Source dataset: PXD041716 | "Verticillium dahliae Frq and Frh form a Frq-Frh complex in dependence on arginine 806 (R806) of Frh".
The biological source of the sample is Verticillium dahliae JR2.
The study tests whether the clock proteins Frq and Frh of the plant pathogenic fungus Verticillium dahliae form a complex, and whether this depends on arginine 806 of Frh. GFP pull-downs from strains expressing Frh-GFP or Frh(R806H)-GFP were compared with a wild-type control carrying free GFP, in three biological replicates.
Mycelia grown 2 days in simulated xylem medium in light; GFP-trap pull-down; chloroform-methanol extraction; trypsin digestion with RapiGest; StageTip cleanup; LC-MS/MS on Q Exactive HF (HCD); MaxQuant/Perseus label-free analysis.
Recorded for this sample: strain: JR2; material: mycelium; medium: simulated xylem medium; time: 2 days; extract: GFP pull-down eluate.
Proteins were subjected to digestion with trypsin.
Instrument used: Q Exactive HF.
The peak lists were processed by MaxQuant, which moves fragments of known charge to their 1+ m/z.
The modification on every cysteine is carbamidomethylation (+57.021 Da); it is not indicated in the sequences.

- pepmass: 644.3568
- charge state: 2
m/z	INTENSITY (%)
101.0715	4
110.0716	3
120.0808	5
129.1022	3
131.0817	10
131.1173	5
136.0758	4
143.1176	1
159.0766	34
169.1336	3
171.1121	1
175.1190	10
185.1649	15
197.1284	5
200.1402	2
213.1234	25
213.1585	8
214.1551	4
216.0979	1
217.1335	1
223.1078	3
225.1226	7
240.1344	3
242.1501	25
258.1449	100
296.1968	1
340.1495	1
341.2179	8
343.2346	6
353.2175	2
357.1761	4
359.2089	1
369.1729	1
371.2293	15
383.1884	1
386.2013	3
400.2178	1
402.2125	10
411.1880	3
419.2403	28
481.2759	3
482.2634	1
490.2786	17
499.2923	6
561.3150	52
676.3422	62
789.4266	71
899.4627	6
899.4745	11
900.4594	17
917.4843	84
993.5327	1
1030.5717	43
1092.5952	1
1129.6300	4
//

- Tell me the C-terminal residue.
  Arginine (R)

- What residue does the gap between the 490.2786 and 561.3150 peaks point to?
  The gap comes to 71.0364. The residue that fits is alanine (A), residue mass 71.0371.

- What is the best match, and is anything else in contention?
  {"SAVIQIDAAPFR": 0.99}

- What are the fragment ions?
  175.1190 -> y1, 419.2403 -> y3, 490.2786 -> y4, 561.3150 -> y5, 676.3422 -> y6, 789.4266 -> y7, 917.4843 -> y8, 1030.5717 -> y9, 1129.6300 -> y10, 159.0766 -> b2, 258.1449 -> b3, 371.2293 -> b4, 499.2923 -> b5, 402.2125 -> y3-NH3, 899.4745 -> y8-H2O, 900.4594 -> y8-NH3, 240.1344 -> b3-H2O, 353.2175 -> b4-H2O, 481.2759 -> b5-H2O, 482.2634 -> b5-NH3, 131.0817 -> a2, 343.2346 -> a4, 143.1176 -> int(AV-CO), 171.1121 -> int(AV), 185.1649 -> int(VI-CO), 213.1585 -> int(VI), 214.1551 -> int(IQ-CO), 242.1501 -> int(IQ), 341.2179 -> int(VIQ), 357.1761 -> int(QID), 101.0715 -> imm. Q, 120.0808 -> imm. F

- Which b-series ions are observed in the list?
  b2, b3, b4 and b5.

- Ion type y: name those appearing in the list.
  y1, y3, y4, y5, y6, y7, y8, y9 and y10.

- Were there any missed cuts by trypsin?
  None present.

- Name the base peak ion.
  Peak at m/z 258.1449, assigned b3: the first 3 residues (SAV), charge 1+.